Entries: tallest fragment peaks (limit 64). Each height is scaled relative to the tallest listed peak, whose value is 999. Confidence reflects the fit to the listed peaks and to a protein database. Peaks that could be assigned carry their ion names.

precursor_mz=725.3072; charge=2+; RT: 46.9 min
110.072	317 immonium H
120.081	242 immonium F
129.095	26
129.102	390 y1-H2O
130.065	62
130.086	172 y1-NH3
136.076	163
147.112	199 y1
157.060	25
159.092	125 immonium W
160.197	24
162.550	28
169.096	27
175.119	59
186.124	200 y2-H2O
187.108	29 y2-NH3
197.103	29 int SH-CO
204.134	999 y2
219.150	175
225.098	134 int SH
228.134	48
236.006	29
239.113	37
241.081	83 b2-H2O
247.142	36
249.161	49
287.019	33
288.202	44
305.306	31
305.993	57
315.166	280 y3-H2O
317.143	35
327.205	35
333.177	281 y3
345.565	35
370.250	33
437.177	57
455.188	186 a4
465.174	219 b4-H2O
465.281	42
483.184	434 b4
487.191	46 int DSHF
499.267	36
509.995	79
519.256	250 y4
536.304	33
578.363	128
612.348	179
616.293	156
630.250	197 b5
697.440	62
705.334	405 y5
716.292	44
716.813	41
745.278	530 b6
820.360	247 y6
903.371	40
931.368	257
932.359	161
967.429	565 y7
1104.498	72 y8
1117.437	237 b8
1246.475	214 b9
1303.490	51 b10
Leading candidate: [Acetyl]-TDSHFDWWEGK
ID confidence: 99%
Modifications: acetylation on the N-terminus | Calculated monoisotopic mass: 1448.5997 Da | Error: +0.1 ppm | Bond coverage: 8 of 10 | Observed mass: 1448.600 Da

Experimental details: Sample: Homo sapiens. The digest was prepared with trypsin. The fragmentation method was HCD.